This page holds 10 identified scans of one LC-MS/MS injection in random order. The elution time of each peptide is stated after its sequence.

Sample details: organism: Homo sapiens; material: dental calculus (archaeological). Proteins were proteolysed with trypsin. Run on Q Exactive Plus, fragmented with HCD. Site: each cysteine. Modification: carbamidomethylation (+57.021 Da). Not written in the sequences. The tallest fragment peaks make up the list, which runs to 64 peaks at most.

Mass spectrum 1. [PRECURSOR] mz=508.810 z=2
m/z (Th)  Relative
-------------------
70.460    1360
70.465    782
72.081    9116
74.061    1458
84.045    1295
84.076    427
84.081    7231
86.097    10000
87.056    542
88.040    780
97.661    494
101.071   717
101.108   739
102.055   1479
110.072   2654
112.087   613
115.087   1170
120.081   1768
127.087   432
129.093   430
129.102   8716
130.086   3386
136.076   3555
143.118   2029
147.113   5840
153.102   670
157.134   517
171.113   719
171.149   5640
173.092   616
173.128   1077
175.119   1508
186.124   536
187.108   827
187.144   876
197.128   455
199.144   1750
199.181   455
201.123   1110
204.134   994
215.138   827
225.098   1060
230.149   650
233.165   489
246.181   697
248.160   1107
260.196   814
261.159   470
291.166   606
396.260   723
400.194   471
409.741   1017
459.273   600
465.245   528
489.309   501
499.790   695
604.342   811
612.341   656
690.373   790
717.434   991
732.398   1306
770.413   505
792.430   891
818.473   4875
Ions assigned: 72.081 [imm. V], 74.061 [imm. T], 84.081 [imm. K-NH3], 86.097 [imm. L/I], 101.108 [imm. K], 112.087 [imm. R-NH3], 129.102 [y(1)-H2O], 130.086 [y(1)-NH3], 147.113 [y(1)], 171.149 [a(2)], 173.128 [int(VT-CO)], 187.108 [int(VS)], 187.144 [int(TI-CO)], 197.128 [int(TI-H2O)], 199.144 [b(2)], 201.123 [int(VT)], 215.138 [int(TI)], 409.741 [y(7)^2+], 459.273 [y(8)^2+], 489.309 [y(4)], 604.342 [y(5)], 717.434 [y(6)], 818.473 [y(7)]
Suggested sequence: VVTIN[Deamidated]RVSK
Conf.: almost certain
Not ruled out: nothing close
Elution time: 29.2 minutes

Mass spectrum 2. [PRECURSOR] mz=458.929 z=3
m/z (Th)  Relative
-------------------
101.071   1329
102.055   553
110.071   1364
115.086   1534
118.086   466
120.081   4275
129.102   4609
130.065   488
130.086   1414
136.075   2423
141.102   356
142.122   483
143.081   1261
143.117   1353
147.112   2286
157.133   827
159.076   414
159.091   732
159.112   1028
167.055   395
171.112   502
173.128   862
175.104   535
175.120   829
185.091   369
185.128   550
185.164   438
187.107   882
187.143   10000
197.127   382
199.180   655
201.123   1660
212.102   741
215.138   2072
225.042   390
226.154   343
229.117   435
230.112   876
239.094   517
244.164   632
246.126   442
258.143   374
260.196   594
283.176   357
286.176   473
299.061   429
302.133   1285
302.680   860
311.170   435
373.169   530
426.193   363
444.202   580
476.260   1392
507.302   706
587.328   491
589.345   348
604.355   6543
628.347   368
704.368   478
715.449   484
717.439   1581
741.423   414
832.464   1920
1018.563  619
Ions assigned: 115.086 [int(AA-CO)], 120.081 [imm. F], 129.102 [y(1)-H2O], 130.086 [y(1)-NH3], 143.081 [int(AA)], 147.112 [y(1)], 157.133 [int(IA-CO)], 159.076 [int(AS)], 159.112 [int(SV-CO)], 185.128 [int(IA)], 187.107 [int(SV)], 187.143 [a(2)], 197.127 [b(2)-H2O], 201.123 [int(N[Deamidated]I-CO)], 212.102 [int(AAS-H2O)], 215.138 [b(2)], 229.117 [int(N[Deamidated]I)], 230.112 [int(AAS)], 258.143 [int(ASV)], 286.176 [b(3)], 302.133 [int(SVN[Deamidated])], 302.680 [y(5)^2+], 373.169 [int(ASVN[Deamidated])], 507.302 [y(4)], 587.328 [y(5)-NH3], 604.355 [y(5)], 717.439 [y(6)], 832.464 [y(7)], 1018.563 [y(9)]
Suggested sequence: TIAASVN[Deamidated]IPGFRK
Conf.: almost certain
Not ruled out: nothing close
Elution time: 82.2 minutes

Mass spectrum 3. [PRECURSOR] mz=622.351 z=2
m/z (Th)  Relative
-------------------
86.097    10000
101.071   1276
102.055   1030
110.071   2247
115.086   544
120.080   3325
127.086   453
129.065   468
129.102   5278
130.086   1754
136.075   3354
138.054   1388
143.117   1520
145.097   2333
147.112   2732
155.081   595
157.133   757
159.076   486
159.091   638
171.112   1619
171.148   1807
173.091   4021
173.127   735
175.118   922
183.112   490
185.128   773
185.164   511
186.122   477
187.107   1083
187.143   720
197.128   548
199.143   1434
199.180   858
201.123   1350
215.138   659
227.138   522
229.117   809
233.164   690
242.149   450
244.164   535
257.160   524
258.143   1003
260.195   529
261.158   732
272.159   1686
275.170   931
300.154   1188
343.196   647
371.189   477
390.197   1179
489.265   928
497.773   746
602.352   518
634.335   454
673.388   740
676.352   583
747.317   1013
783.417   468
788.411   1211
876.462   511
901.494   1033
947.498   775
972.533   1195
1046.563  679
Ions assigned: 86.097 [imm. L/I], 101.071 [imm. Q], 129.102 [y(1)-H2O], 130.086 [y(1)-NH3], 143.117 [int(AV-CO)], 145.097 [a(2)], 147.112 [y(1)], 155.081 [b(2)-H2O], 157.133 [int(AL-CO)], 171.112 [int(AV)], 173.091 [b(2)], 185.128 [int(AL)], 201.123 [int(LD-CO)], 229.117 [int(LD)], 242.149 [int(AVA)], 244.164 [a(3)], 257.160 [y(2)-H2O], 258.143 [y(2)-NH3], 272.159 [b(3)], 275.170 [y(2)], 300.154 [int(ALD)], 343.196 [b(4)], 371.189 [int(ALDA)], 390.197 [y(3)], 489.265 [y(4)], 602.352 [y(5)], 673.388 [y(6)], 788.411 [y(7)], 901.494 [y(8)], 972.533 [y(9)]
Suggested sequence: TAVALDAIVN[Deamidated]QK
Conf.: almost certain
Not ruled out: nothing close
Elution time: 82.2 minutes

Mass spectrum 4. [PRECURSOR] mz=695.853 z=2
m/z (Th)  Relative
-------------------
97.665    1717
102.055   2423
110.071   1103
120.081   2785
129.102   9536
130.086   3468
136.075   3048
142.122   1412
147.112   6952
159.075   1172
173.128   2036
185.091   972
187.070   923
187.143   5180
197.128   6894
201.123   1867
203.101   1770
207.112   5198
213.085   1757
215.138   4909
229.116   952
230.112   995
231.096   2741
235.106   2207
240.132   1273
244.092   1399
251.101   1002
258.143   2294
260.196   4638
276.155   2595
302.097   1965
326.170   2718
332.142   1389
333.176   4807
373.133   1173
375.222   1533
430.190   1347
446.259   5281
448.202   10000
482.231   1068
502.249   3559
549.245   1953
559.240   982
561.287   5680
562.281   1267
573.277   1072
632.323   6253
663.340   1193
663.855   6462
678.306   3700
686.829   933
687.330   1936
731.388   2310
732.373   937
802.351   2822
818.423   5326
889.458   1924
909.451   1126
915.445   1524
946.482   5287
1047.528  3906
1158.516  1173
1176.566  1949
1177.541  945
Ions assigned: 102.055 [imm. E], 129.102 [y(1)-H2O], 130.086 [y(1)-NH3], 147.112 [y(1)], 159.075 [int(TG)], 187.070 [int(AN[Deamidated])], 187.143 [a(2)], 197.128 [b(2)-H2O], 201.123 [int(DL-CO)], 203.101 [int(TE-CO)], 213.085 [int(TE-H2O)], 215.138 [b(2)], 229.116 [int(DL)], 230.112 [int(TGA)], 231.096 [int(TE)], 240.132 [int(ASV-H2O)], 258.143 [int(ASV)], 260.196 [y(2)], 302.097 [int(N[Deamidated]AD)], 326.170 [b(3)-H2O], 332.142 [int(TET)], 373.133 [int(AN[Deamidated]AD)], 375.222 [y(3)], 446.259 [y(4)], 502.249 [b(5)], 561.287 [y(5)], 632.323 [y(6)], 731.388 [y(7)], 818.423 [y(8)], 889.458 [y(9)], 946.482 [y(10)], 1047.528 [y(11)], 1176.566 [y(12)]
Suggested sequence: ITETGASVAN[Deamidated]ADLK
Conf.: almost certain
Not ruled out: nothing close
Elution time: 46.5 minutes

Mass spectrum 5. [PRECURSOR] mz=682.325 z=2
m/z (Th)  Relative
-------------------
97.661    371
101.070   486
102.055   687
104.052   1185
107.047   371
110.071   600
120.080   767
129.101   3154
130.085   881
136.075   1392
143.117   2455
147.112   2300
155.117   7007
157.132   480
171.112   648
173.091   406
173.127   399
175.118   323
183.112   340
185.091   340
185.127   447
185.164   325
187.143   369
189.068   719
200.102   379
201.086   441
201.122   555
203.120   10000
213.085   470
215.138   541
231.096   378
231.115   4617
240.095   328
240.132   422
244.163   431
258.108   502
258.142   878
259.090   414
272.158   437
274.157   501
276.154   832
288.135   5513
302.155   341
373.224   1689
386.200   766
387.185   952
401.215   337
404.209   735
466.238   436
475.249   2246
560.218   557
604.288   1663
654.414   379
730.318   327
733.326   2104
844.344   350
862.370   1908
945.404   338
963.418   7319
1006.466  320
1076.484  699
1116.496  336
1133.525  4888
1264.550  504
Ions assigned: 101.070 [imm. Q], 102.055 [imm. E], 104.052 [imm. M], 129.101 [y(1)-H2O], 130.085 [y(1)-NH3], 143.117 [int(GI-CO)], 147.112 [y(1)], 171.112 [int(GI)], 173.091 [int(Q[Deamidated]A-CO)], 187.143 [int(IT-CO)], 189.068 [int(MG)], 200.102 [int(AQ)], 201.086 [int(Q[Deamidated]A)], 203.120 [a(2)], 213.085 [int(TQ[Deamidated]-H2O)], 215.138 [int(IT)], 231.096 [int(TQ[Deamidated])], 231.115 [b(2)], 240.095 [int(QE-H2O)], 258.108 [int(QE)], 258.142 [y(2)-H2O], 259.090 [int(Q[Deamidated]E)], 272.158 [int(GIT)], 276.154 [y(2)], 288.135 [b(3)], 373.224 [a(4)], 386.200 [y(3)-H2O], 387.185 [y(3)-NH3], 401.215 [b(4)], 404.209 [y(3)], 475.249 [y(4)], 604.288 [y(5)], 733.326 [y(6)], 862.370 [y(7)], 945.404 [y(8)-H2O], 963.418 [y(8)], 1116.496 [y(10)-NH3], 1133.525 [y(10)], 1264.550 [y(11)]
Suggested sequence: VMGITQ[Deamidated]EQ[Deamidated]AQEK
Conf.: almost certain
Not ruled out: nothing close
Elution time: 44.9 minutes

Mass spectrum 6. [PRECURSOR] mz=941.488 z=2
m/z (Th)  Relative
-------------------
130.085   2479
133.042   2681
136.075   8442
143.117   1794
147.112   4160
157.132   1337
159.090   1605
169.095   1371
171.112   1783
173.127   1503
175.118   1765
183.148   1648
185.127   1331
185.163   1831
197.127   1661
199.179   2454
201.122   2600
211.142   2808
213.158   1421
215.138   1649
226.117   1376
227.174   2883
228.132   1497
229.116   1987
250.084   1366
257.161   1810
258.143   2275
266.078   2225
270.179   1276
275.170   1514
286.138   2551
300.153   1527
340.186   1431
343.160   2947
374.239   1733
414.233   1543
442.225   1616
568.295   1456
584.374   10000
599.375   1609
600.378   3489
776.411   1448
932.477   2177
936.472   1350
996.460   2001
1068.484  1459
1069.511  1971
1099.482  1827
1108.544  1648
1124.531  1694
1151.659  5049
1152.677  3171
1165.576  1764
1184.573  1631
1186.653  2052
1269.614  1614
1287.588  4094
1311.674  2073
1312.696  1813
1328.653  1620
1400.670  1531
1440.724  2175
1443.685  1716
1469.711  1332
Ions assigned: 130.085 [y(1)-NH3], 133.042 [imm. C(cam)], 147.112 [y(1)], 257.161 [y(2)-H2O], 258.143 [a(3)], 270.179 [int(LGV)], 275.170 [y(2)], 286.138 [b(3)], 340.186 [int(PLE)], 343.160 [b(4)], 374.239 [y(3)], 414.233 [a(5)], 442.225 [b(5)], 568.295 [int(PLEQ[Deamidated]V)], 584.374 [y(5)], 932.477 [precursor-H2O^2+], 1151.659 [y(10)], 1311.674 [y(11)], 1440.724 [y(12)]
Suggested sequence: GDLGVECPLEQ[Deamidated]VPLVQK
Conf.: highly likely
Not ruled out: nothing close
Elution time: 104.3 minutes

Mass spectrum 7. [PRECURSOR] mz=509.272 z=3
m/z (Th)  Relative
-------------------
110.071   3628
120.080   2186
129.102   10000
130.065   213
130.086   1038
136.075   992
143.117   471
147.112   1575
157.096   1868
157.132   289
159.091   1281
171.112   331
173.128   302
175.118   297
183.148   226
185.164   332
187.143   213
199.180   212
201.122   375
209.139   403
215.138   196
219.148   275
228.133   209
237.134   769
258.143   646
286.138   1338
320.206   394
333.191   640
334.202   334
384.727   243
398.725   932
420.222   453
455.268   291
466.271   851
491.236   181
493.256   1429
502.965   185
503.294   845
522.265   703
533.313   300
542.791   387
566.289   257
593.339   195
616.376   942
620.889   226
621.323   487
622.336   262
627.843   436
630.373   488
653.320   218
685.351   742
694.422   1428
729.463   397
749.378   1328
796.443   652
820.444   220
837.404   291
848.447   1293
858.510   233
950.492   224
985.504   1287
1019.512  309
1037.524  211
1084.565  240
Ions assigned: 110.071 [imm. H], 129.102 [a(2)], 130.086 [y(1)-NH3], 143.117 [int(GL-CO)], 147.112 [y(1)], 157.096 [b(2)], 159.091 [imm. W], 171.112 [int(GL)], 173.128 [int(LS-CO)], 201.122 [int(LS)], 209.139 [int(VH-CO)], 237.134 [int(VH)], 286.138 [int(DGL)], 333.191 [y(2)], 420.222 [y(3)], 493.256 [y(8)^2+], 542.791 [y(9)^2+], 627.843 [y(11)^2+], 685.351 [y(12)^2+], 749.378 [y(6)], 848.447 [y(7)], 985.504 [y(8)], 1084.565 [y(9)]
Suggested sequence: GVDGLVHVSELSWK
Conf.: almost certain
Not ruled out: nothing close
Elution time: 94.8 minutes

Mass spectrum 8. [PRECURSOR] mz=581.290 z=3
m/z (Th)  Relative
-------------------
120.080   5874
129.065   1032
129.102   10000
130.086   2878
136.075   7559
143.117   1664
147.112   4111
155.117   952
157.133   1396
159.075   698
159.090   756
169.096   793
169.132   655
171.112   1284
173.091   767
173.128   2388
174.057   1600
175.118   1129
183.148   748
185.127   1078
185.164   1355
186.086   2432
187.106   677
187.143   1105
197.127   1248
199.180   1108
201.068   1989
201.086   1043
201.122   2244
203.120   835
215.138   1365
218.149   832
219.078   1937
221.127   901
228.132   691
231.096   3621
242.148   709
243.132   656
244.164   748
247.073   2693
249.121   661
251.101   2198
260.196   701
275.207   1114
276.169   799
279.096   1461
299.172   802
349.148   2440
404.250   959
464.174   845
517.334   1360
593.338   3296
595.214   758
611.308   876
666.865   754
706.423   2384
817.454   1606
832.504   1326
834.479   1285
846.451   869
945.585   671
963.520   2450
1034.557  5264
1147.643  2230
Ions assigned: 120.080 [imm. F], 129.102 [y(1)-H2O], 130.086 [y(1)-NH3], 136.075 [imm. Y], 143.117 [int(LG-CO)], 147.112 [y(1)], 157.133 [int(IA-CO)], 171.112 [int(LG)], 173.091 [int(AE-CO)], 185.127 [int(IA)], 186.086 [int(GQ)], 201.086 [int(AE)], 219.078 [a(2)], 242.148 [int(QI)], 247.073 [b(2)], 251.101 [int(DY-CO)], 275.207 [y(2)], 276.169 [int(FK)], 279.096 [int(DY)], 299.172 [int(GQI)], 349.148 [int(YGQ)], 464.174 [int(DYGQ)], 593.338 [y(5)], 595.214 [b(5)], 666.865 [y(12)^2+], 706.423 [y(6)], 817.454 [y(7)-NH3], 834.479 [y(7)], 963.520 [y(8)], 1034.557 [y(9)], 1147.643 [y(10)]
Suggested sequence: MDYGQIAEQLGNFKK
Conf.: almost certain
Not ruled out: nothing close
Elution time: 95.2 minutes

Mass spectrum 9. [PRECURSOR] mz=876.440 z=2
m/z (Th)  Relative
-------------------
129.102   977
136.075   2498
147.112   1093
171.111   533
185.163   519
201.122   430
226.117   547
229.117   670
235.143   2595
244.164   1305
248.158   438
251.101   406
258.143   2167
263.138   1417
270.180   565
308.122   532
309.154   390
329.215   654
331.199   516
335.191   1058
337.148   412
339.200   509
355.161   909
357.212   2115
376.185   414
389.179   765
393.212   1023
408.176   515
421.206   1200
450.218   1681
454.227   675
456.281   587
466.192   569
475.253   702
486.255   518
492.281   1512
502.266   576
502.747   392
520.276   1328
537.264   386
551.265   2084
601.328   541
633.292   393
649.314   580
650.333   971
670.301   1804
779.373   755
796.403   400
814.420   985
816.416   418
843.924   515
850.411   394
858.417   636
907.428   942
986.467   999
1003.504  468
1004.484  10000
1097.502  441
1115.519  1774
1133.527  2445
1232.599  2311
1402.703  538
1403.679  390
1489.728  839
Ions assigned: 129.102 [y(1)-H2O], 136.075 [imm. Y], 147.112 [y(1)], 171.111 [int(GL)], 201.122 [int(VT)], 226.117 [int(PGA)], 229.117 [int(VE)], 235.143 [a(2)], 248.158 [y(2)], 251.101 [int(YS)], 258.143 [int(SGL)], 263.138 [b(2)], 270.180 [int(GLV)], 308.122 [int(YSG)], 335.191 [y(3)], 355.161 [int(EPGA)], 357.212 [int(SGLV)], 389.179 [b(4)-H2O], 421.206 [int(YSGL)], 450.218 [y(4)], 454.227 [int(PGAQ[Deamidated]V)], 492.281 [a(5)], 502.266 [b(5)-H2O], 502.747 [y(10)^2+], 520.276 [b(5)], 551.265 [y(5)], 601.328 [b(6)-H2O], 650.333 [y(6)], 779.373 [y(7)], 850.411 [y(8)], 907.428 [y(9)], 986.467 [y(10)-H2O], 1004.484 [y(10)], 1115.519 [y(11)-H2O], 1133.527 [y(11)], 1232.599 [y(12)], 1402.703 [y(14)], 1489.728 [y(15)]
Suggested sequence: VYSGLVEPGAQ[Deamidated]VTN[Deamidated]STK
Conf.: almost certain
Not ruled out: nothing close
Elution time: 67.4 minutes

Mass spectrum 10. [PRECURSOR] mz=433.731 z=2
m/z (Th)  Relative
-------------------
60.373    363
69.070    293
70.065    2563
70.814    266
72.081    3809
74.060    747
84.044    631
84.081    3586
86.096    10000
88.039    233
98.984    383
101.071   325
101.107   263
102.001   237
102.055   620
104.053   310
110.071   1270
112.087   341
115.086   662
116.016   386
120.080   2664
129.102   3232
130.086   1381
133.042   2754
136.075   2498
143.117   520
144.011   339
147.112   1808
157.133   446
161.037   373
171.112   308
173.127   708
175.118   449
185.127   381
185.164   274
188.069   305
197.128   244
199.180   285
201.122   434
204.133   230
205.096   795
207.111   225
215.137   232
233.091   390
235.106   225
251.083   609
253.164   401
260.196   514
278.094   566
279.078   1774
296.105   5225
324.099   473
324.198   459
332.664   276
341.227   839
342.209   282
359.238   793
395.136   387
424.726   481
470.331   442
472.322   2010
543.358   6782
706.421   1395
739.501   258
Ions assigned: 86.096 [imm. L/I], 112.087 [imm. R-NH3], 133.042 [a(1)], 136.075 [imm. Y], 185.127 [y(2)-H2O], 207.111 [int(YA-CO)], 235.106 [int(YA)], 296.105 [a(2)], 324.099 [b(2)], 332.664 [b(5)^2+], 341.227 [y(3)-H2O], 342.209 [y(3)-NH3], 359.238 [y(3)], 395.136 [b(3)], 424.726 [precursor-H2O^2+], 472.322 [y(4)], 543.358 [y(5)], 706.421 [y(6)]
Suggested sequence: CYALRIA
Conf.: almost certain
Not ruled out: nothing close
Elution time: 61.3 minutes